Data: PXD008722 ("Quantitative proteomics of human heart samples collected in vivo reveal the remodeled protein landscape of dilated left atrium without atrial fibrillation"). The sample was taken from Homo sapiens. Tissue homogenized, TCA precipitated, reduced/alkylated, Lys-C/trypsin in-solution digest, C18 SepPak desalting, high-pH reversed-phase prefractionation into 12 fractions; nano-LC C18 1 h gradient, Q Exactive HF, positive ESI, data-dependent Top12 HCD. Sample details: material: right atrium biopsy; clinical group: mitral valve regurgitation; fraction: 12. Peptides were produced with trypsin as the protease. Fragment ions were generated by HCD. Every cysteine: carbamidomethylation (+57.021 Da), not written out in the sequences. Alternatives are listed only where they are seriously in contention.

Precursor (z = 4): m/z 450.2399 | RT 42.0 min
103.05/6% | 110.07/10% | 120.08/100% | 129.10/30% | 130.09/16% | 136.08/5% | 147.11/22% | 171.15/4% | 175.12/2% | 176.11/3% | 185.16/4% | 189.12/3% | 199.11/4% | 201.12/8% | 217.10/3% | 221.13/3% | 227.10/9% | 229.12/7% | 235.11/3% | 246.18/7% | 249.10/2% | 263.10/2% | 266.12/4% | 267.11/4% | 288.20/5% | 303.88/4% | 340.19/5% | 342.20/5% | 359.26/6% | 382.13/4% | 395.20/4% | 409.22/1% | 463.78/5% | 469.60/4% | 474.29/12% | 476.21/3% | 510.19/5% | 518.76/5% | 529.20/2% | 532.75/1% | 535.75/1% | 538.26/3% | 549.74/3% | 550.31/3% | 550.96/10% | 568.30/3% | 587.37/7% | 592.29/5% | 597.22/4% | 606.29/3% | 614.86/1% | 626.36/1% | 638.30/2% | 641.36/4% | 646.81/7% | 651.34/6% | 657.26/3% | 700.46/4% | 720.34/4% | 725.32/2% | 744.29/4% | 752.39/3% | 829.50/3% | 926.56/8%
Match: FDEHQSKPEILN(deam)LVK (prob. 99%)
Modifications: deamidation on N12; Formula: C81H128N20O26; Precursor mass error: -0.2 ppm; Explained intensity: 78%; Protein: Collagen alpha-3(VI) chain (COL6A3, P12111); Taxon: Homo sapiens; Measured neutral mass: 1796.930 Da; Order taken from the database: none
What each peak is: {"110.07": "imm(H)", "120.08": "imm(F)", "129.10": "y1-H2O", "130.09": "y1-NH3", "147.11": "y1", "199.11": "PE-CO internal", "201.12": "LN(deam)-CO internal", "227.10": "PE internal", "229.12": "LN(deam) internal", "235.11": "a2", "246.18": "y2", "249.10": "EH-H2O internal", "263.10": "b2", "266.12": "HQ internal", "267.11": "EH internal", "340.19": "PEI internal", "342.20": "ILN(deam) internal", "359.26": "y3", "382.13": "DEH internal", "463.78": "y8++", "469.60": "y12+++", "474.29": "y4", "476.21": "b8-H2O++", "510.19": "DEHQ internal", "529.20": "b4", "549.74": "b9++", "550.96": "y14+++", "568.30": "PEILN(deam) internal", "587.37": "y5", "606.29": "b10++", "626.36": "y11-H2O++", "657.26": "b5", "700.46": "y6", "720.34": "b12++", "744.29": "b6", "829.50": "y7", "926.56": "y8"}